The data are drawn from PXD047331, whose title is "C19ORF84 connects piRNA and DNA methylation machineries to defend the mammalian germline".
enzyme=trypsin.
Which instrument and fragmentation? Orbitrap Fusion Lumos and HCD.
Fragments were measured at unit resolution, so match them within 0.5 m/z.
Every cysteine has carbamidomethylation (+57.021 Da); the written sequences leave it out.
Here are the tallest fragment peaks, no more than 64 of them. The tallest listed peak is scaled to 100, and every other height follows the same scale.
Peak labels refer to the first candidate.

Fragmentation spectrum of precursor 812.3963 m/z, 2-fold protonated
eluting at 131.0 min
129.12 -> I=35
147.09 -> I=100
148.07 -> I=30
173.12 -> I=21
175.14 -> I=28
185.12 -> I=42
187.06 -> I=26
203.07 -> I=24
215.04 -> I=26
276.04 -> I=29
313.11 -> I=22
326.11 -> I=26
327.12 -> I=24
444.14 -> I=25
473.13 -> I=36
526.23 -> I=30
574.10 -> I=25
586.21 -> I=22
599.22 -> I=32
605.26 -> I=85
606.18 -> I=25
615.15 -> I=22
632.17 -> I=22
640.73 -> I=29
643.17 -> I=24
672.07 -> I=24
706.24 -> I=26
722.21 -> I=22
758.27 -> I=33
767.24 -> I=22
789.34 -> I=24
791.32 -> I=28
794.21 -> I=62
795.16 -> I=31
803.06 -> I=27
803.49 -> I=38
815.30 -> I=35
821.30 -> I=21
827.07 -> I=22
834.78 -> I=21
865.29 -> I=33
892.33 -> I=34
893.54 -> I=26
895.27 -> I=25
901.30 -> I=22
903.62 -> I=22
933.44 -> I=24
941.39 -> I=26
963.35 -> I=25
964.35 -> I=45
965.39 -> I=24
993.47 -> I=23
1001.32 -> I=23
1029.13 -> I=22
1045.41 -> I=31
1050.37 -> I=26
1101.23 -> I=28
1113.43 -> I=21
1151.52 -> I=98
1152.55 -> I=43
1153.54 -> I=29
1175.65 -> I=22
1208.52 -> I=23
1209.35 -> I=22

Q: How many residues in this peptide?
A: It has 14 residues.

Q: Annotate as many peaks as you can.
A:
175.14  y1
185.12  a2
326.11  b3
473.13  b4
526.23  y9^2
574.10  b5
605.26  y5
606.18  y5 iso1
643.17  b6-H2O
706.24  y12^2
791.32  y6
803.49  precursor-H2O^2
815.30  b8-H2O
892.33  y7
963.35  y8
1001.32  b9-H2O
1050.37  y9
1151.52  y10
1152.55  y10 iso1

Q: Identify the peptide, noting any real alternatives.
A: (pyro)-QTIM(ox)TSATWPYAVR (99%)

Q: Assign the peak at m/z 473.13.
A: For m/z 473.13, the assignment is b4: the first 4 residues (QTIM), charge 1+.

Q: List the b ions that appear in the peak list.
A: b3, b4 and b5.

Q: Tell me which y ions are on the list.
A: y1, y5, y6, y7, y8, y9, y10 and y12.